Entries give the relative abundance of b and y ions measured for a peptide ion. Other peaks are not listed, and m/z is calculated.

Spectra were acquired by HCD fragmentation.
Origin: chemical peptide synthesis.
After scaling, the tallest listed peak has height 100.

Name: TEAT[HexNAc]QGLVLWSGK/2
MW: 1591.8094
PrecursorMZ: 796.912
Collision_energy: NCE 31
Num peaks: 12
147.113 5 y1
204.134 9 y2
231.098 77 b2
291.166 46 y3
302.135 36 b3
477.246 50 y4
494.285 6 y9^2
590.330 82 y5
689.398 53 y6
802.482 20 y7
859.504 100 y8
987.562 38 y9

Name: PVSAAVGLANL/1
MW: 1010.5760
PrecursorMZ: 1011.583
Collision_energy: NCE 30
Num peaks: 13
197.128 24 b2
246.145 7 y2
284.160 46 b3
355.198 56 b4
426.235 100 b5
430.266 5 y4
487.287 7 y5
525.303 68 b6
582.325 15 b7
586.356 12 y6
695.409 23 b8
766.446 19 b9
880.489 11 b10

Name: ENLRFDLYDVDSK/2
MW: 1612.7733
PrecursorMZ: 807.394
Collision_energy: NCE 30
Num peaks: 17
147.113 24 y1
234.145 100 y2
349.172 38 y3
448.240 33 y4
563.267 14 y5
583.777 10 b9^2
726.330 5 y6
742.873 10 y12^2
775.373 29 b6
839.415 10 y7
888.457 19 b7
1051.521 14 b8
1101.510 5 y9
1166.548 71 b9
1265.616 19 b10
1380.643 62 b11
1467.675 10 b12

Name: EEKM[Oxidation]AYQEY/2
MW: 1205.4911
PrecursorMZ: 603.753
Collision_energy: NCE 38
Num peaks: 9
182.081 100 y1
259.092 4 b2
311.124 2 y2
387.187 6 b3
439.182 2 y3
534.223 5 b4
605.260 8 b5
768.323 6 b6
896.382 1 b7

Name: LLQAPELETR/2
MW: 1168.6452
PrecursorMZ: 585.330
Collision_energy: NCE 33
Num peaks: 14
175.119 4 y1
227.175 19 b2
276.167 15 y2
355.234 23 b3
372.698 29 y6^2
405.209 5 y3
408.217 1 y7^2
426.271 6 b4
518.293 13 y4
647.336 5 y5
744.389 100 y6
815.426 49 y7
943.484 34 y8
1056.568 2 y9

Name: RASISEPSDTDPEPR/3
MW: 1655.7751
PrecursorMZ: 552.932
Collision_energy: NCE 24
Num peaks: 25
249.637 17 y4^2
272.172 11 y2
307.151 2 y5^2
322.672 1 b6^2
357.674 1 y6^2
371.198 4 b7^2
401.214 1 y3
414.714 3 b8^2
428.262 11 b4
472.228 2 b9^2
498.267 68 y4
507.230 64 y9^2
515.294 9 b5
522.751 9 b10^2
571.752 3 y10^2
580.265 3 b11^2
613.294 13 y5
644.336 100 b6
714.342 12 y6
828.421 6 b8
829.369 10 y7
916.401 9 y8
943.448 7 b9
1013.453 8 y9
1159.523 5 b11